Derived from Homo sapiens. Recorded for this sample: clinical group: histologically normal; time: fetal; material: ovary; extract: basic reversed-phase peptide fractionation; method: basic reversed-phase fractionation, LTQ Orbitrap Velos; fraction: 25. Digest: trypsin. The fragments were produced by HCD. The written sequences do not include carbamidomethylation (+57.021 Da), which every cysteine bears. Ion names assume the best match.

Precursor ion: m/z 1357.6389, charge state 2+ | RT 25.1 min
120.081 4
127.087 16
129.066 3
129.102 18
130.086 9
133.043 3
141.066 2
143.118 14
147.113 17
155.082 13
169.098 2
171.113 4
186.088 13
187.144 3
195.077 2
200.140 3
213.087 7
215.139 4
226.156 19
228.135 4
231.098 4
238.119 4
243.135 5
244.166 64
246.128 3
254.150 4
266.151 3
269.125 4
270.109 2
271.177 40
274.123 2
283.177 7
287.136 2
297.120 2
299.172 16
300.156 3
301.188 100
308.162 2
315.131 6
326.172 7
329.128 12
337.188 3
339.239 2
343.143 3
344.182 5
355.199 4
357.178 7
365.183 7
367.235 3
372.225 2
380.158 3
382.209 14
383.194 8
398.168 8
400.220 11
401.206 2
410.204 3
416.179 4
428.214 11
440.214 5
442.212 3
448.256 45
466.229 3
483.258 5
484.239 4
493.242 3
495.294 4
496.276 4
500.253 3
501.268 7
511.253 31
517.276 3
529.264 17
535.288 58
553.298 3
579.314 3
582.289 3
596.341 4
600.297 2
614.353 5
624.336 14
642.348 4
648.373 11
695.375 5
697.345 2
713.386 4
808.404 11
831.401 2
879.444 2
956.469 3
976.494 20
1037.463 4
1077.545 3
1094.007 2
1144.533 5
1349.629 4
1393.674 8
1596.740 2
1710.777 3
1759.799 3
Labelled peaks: 147.113 (y1 +K), 244.166 (y2 +P), 301.188 (y3 +G), 448.256 (y4 +F), 535.288 (y5 +S), 648.373 (y6 +I), 808.404 (y7 +C), 879.444 (y8 +A), 976.494 (y9 +P), 1077.545 (y10 +T), 1393.674 (y12 +RC), 697.345 (y12++), 129.066 (b2 +AG), 186.088 (b3 +G), 299.172 (b4 +I), 428.214 (b5 +E), 529.264 (b6 +T), 642.348 (b7 +I), 713.386 (b8 +A), 956.469 (b10 +NE), 129.102 (y1-H2O), 130.086 (y1-NH3), 226.156 (y2-H2O), 283.177 (y3-H2O), 517.276 (y5-H2O), 410.204 (b5-H2O), 511.253 (b6-H2O), 624.336 (b7-H2O), 695.375 (b8-H2O), 271.177 (a4), 400.220 (a5), 501.268 (a6), 614.353 (a7), 127.087 (GP-CO internal), 143.118 (GI-CO internal), 155.082 (GP internal), 169.098 (PA internal), 171.113 (GI internal), 187.144 (TI-CO internal), 213.087 (ET-H2O internal), 215.139 (TI internal), 228.135 (GGI internal), 231.098 (ET internal), 243.135 (IE internal), 246.128 (CI-CO internal), 274.123 (CI internal), 297.120 (ANE-H2O internal), 300.156 (GIE internal), 315.131 (ANE internal), 326.172 (IET-H2O internal), 329.128 (PAC internal), 344.182 (IET internal), 357.178 (GGIE internal), 401.206 (GIET internal), 442.212 (PACI internal), 120.081 (imm(F)), 133.043 (imm(C(cam)))
Possible peptides:
1. AGGIETIANEYSDRCTPACISFGPK: 99%
Formula: C115H180N32O40S2
Calculated mass: 2713.2476 Da
Protein match: Heat shock 70 kDa protein 4 (HSPA4, P34932)
Residues: 20-44
Protein's organism: Homo sapiens
Precursor neutral mass: 2713.263 Da
Residues whose order the peaks leave open: A1-G2, N9-E10, Y11-D13, R14-C15